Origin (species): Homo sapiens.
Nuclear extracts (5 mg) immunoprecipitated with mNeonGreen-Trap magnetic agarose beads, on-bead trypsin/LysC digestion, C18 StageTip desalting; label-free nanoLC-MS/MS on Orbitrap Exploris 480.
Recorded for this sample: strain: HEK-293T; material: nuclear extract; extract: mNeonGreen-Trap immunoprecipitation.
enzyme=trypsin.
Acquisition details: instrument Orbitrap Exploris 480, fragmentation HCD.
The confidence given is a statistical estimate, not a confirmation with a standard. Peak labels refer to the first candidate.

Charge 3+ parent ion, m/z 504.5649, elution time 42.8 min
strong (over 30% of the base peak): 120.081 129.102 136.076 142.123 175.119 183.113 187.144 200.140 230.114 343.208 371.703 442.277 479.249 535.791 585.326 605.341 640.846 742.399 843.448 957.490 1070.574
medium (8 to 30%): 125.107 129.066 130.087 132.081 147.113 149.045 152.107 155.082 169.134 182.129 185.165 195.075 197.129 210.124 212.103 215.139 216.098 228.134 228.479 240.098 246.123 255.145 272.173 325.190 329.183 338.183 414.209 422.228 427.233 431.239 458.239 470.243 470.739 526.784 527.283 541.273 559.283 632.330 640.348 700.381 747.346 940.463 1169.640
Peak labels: 147.11 is y1, 458.24 is b4, 559.28 is b5, 747.35 is b7, 129.10 is y1-18, 130.09 is y1-17, 541.27 is b5-18
Suggested sequence: TRAETMGPM(+15.99)GWMK (confidence 0.55); else TRAETMGPMGWM(+15.99)K (confidence 0.35)
From protein: Protein POLR1D, isoform 2 (POLR1D, P0DPB5)
Protein positions: 24-36
Observed mass: 1510.673 Da
Probably mixed in: LTQVLNTHYVAPR, 3+, precursor 504.62. Ions: 175.12 is y1, 215.14 is b2, 272.17 is y2, 343.21 is y3, 442.28 is y4, 605.34 is y5, 742.40 is y6, 843.45 is y7, 957.49 is y8, 1070.57 is y9, 1169.64 is y10